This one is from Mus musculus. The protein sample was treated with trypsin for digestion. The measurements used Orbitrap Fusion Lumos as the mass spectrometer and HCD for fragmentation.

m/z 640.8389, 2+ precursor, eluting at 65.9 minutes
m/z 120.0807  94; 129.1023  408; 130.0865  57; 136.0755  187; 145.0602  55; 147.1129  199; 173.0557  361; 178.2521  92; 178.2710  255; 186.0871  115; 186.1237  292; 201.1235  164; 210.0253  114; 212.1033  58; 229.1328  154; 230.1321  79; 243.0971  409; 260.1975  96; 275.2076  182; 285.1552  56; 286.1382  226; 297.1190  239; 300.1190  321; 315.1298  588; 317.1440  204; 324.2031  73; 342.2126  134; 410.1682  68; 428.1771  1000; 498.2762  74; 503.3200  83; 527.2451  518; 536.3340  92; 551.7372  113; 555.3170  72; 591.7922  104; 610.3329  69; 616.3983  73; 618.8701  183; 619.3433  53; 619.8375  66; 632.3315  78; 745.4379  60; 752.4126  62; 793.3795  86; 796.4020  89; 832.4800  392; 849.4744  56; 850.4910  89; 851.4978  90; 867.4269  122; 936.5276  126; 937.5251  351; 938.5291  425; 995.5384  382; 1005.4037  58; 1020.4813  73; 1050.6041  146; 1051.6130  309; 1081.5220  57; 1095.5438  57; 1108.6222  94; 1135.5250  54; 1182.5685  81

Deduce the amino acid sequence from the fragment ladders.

For the precursor at m/z 640.8389 in charge state 2+, the neutral mass is 1279.663 Da.

The y ions, taken from the C-terminus, build up from water plus a proton (19.018):
y1 147.1129: +128.0951 = K
y2 275.2076: +128.0947 = K
y4 503.3200: +228.1124 = a gap, perhaps D + L/I, or E + V, or M + P
y5 616.3983: +113.0783 = L/I
y6 745.4379: +129.0396 = E
y7 832.4800: +87.0421 = S
y8 995.5384: +163.0584 = Y
y9 1108.6222: +113.0838 = L/I
Gap from the last y ion to MH+: 172.05 = a gap, perhaps D + G

The b series is read from the N-terminus and starts from a proton (1.007):
b? 173.0557: +172.0484 = a gap, perhaps D + G
b? 286.1382: +113.0825 = L/I

From these steps alone: <gap 172.0484>LYSEL<gap 228.1124>KK. Mass does not tell L from I, so L stands for either.

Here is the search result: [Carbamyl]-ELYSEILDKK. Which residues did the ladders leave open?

172.0484: [Carbamyl]-E, 172.048 by calculation
228.1124: LD, 228.111 by calculation
The whole peptide comes to 1279.666 Da, against 1279.663 measured.

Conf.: 0.90
Fragment annotation: 129.1023 is y1-H2O, 130.0865 is y1-NH3, 136.0755 is imm. Y, 145.0602 is a1, 147.1129 is y1, 173.0557 is b1, 275.2076 is y2, 286.1382 is b2, 498.2762 is y8^2, 503.3200 is y4, 616.3983 is y5, 632.3315 is prec-NH3^2, 745.4379 is y6, 832.4800 is y7, 995.5384 is y8, 1108.6222 is y9